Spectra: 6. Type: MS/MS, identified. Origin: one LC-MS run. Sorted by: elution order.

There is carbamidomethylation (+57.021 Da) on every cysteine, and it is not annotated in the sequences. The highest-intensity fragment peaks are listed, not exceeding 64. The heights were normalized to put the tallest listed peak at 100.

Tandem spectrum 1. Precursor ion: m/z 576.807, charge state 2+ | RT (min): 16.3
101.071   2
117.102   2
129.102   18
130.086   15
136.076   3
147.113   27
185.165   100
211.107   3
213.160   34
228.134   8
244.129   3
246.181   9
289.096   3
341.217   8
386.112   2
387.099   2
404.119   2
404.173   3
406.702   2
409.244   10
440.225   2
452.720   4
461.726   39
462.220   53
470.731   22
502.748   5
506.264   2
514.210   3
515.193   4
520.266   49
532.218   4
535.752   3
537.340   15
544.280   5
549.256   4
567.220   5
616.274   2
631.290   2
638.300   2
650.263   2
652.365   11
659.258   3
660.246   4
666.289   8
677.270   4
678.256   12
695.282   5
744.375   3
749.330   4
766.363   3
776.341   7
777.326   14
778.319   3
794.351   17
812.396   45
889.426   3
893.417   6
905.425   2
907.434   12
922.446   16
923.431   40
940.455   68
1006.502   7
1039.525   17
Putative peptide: IVQCDKYVK
Posterior probability: 99%
Could also be: -
Theoretical neutral mass: 1151.6009 Da
Observed mass: 1151.599 Da
Peaks accounted for: 101.071 -> immonium Q, 129.102 -> y1-H2O, 130.086 -> y1-NH3, 136.076 -> immonium Y, 147.113 -> y1, 185.165 -> a2, 213.160 -> b2, 228.134 -> internal VQ, 244.129 -> internal DK, 246.181 -> y2, 289.096 -> internal QC, 341.217 -> b3, 406.702 -> y6++, 409.244 -> y3, 461.726 -> y7-H2O++, 462.220 -> y7-NH3++, 470.731 -> y7++, 506.264 -> internal DKYV, 520.266 -> y8++, 532.218 -> internal QCDK, 537.340 -> y4, 567.220 -> internal CDKY, 616.274 -> b5, 652.365 -> y5, 744.375 -> b6, 812.396 -> y6, 889.426 -> b7-H2O, 907.434 -> b7, 922.446 -> y7-H2O, 923.431 -> y7-NH3, 940.455 -> y7, 1006.502 -> b8, 1039.525 -> y8

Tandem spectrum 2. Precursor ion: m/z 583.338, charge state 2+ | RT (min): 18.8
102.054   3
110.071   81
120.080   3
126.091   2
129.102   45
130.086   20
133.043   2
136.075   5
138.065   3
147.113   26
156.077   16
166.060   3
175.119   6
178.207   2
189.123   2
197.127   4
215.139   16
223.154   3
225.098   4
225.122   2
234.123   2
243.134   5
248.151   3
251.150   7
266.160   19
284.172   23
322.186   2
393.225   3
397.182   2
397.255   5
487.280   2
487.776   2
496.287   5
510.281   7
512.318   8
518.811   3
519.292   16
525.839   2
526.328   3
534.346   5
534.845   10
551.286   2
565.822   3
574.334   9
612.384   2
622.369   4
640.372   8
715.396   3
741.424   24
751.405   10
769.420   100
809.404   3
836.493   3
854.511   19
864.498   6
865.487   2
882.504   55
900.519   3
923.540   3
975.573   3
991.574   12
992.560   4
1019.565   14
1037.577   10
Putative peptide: ELLRQEIHK
Posterior probability: 99%
Could also be: -
Theoretical neutral mass: 1164.6615 Da
Observed mass: 1164.661 Da
Peaks accounted for: 102.054 -> a1, 110.071 -> immonium H, 129.102 -> y1-H2O, 130.086 -> y1-NH3, 147.113 -> y1, 215.139 -> a2, 223.154 -> internal IH-CO, 225.122 -> b2-H2O, 243.134 -> b2, 248.151 -> b4-NH3++, 251.150 -> internal IH, 266.160 -> y2-H2O, 284.172 -> y2, 397.255 -> y3, 510.281 -> b8++, 512.318 -> b4, 518.811 -> y8++, 574.334 -> prec-H2O++, 612.384 -> a5, 622.369 -> b5-H2O, 640.372 -> b5, 741.424 -> a6, 751.405 -> b6-H2O, 769.420 -> b6, 854.511 -> a7, 864.498 -> b7-H2O, 882.504 -> b7, 923.540 -> y7, 991.574 -> a8, 1019.565 -> b8

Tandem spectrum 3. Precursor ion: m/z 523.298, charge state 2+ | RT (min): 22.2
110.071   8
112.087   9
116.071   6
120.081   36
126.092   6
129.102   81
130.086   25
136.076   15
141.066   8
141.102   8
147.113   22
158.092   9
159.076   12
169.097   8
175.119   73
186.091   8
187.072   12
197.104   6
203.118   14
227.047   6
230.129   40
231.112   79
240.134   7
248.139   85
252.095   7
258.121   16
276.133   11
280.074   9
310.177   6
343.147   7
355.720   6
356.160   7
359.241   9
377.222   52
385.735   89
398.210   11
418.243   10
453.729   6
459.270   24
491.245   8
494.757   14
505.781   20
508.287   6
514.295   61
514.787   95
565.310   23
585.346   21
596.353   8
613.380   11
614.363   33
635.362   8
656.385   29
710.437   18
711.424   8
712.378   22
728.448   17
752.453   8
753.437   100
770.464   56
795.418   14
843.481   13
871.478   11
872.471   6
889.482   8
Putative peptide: QFPASRLAR
Posterior probability: 95%
Could also be: -
Theoretical neutral mass: 1044.5829 Da
Observed mass: 1044.581 Da
Peaks accounted for: 112.087 -> immonium R-NH3, 120.081 -> immonium F, 141.066 -> internal AS-H2O, 141.102 -> internal PA-CO, 158.092 -> y1-NH3, 159.076 -> internal AS, 169.097 -> internal PA, 175.119 -> y1, 248.139 -> a2, 258.121 -> b2-H2O, 276.133 -> b2, 356.160 -> b3-NH3, 359.241 -> y3, 377.222 -> y7-NH3++, 385.735 -> y7++, 459.270 -> y8++, 514.295 -> prec-H2O++, 514.787 -> prec-NH3++, 585.346 -> y5-NH3, 596.353 -> internal PASRLA, 656.385 -> y6-NH3, 752.453 -> y7-H2O, 753.437 -> y7-NH3, 770.464 -> y7, 843.481 -> a8, 871.478 -> b8

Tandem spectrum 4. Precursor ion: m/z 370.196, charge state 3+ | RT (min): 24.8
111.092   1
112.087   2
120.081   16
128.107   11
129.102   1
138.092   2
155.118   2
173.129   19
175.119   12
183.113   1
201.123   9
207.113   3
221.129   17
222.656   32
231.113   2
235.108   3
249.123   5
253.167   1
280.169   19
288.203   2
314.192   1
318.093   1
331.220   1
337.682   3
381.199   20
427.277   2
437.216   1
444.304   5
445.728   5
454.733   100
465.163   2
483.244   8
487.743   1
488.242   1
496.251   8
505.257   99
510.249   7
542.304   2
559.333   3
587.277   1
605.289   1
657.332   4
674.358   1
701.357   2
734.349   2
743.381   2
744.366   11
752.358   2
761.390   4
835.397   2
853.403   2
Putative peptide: VTFSDDIRR
Posterior probability: 99%
Could also be: -
Theoretical neutral mass: 1107.5673 Da
Observed mass: 1107.566 Da
Peaks accounted for: 112.087 -> immonium R-NH3, 120.081 -> immonium F, 173.129 -> a2, 175.119 -> y1, 183.113 -> b2-H2O, 201.123 -> b2, 207.113 -> internal FS-CO, 221.129 -> internal TF-CO, 222.656 -> y3++, 231.113 -> internal TF-H2O, 235.108 -> internal FS, 249.123 -> internal TF, 280.169 -> y4++, 314.192 -> y2-NH3, 318.093 -> internal SDD, 331.220 -> y2, 337.682 -> y5++, 381.199 -> y6++, 427.277 -> y3-NH3, 444.304 -> y3, 445.728 -> y7-H2O++, 454.733 -> y7++, 465.163 -> internal FSDD, 496.251 -> y8-H2O++, 505.257 -> y8++, 542.304 -> y4-NH3, 559.333 -> y4, 657.332 -> y5-NH3, 674.358 -> y5, 743.381 -> y6-H2O, 744.366 -> y6-NH3, 761.390 -> y6

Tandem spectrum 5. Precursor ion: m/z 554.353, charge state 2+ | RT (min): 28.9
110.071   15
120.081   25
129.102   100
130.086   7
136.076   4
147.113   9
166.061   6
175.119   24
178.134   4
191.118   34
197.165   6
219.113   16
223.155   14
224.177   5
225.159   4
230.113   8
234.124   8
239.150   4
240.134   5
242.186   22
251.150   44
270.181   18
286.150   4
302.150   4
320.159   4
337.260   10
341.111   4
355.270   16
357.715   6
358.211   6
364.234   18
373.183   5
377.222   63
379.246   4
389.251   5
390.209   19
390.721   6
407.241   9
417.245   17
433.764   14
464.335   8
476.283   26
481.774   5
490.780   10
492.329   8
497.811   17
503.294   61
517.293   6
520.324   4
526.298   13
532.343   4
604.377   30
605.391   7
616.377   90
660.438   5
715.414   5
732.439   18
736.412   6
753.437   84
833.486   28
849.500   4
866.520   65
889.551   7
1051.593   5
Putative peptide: LKLHLLSQR
Posterior probability: 99%
Could also be: -
Theoretical neutral mass: 1106.6924 Da
Observed mass: 1106.691 Da
Peaks accounted for: 110.071 -> immonium H, 175.119 -> y1, 223.155 -> internal LH-CO, 224.177 -> b2-H2O, 225.159 -> b2-NH3, 242.186 -> b2, 251.150 -> internal LH, 286.150 -> y2-NH3, 337.260 -> b3-H2O, 355.270 -> b3, 364.234 -> internal LHL, 373.183 -> y3-NH3, 377.222 -> y6++, 379.246 -> internal KLH, 390.209 -> y3, 433.764 -> y7++, 464.335 -> a4, 492.329 -> b4, 497.811 -> y8++, 503.294 -> y4, 616.377 -> y5, 736.412 -> y6-NH3, 753.437 -> y6, 849.500 -> y7-NH3, 866.520 -> y7

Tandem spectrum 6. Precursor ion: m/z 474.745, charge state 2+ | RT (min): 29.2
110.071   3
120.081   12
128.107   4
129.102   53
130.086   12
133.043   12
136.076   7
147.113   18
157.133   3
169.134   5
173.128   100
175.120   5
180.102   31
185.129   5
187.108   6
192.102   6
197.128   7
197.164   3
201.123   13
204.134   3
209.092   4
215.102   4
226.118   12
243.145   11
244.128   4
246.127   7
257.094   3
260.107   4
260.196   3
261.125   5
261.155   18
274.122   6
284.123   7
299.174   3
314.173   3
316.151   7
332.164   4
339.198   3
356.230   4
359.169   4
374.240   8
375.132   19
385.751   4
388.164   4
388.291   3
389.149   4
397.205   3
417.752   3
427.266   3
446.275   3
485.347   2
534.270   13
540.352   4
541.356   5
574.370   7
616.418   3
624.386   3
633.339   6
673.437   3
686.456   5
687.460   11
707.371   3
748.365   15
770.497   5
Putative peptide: SLDVCLNK
Posterior probability: 99%
Could also be: -
Theoretical neutral mass: 947.4746 Da
Observed mass: 947.475 Da
Peaks accounted for: 129.102 -> y1-H2O, 130.086 -> y1-NH3, 133.043 -> immonium C(cam), 147.113 -> y1, 173.128 -> a2, 201.123 -> b2, 243.145 -> y2-H2O, 244.128 -> y2-NH3, 261.155 -> y2, 316.151 -> b3, 356.230 -> y3-H2O, 374.240 -> y3, 375.132 -> internal DVC, 388.164 -> internal CLN, 397.205 -> b4-H2O, 534.270 -> y4, 633.339 -> y5, 748.365 -> y6

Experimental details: Sample details: run type: standard. Fragmentation = HCD. Source: synthetic peptides.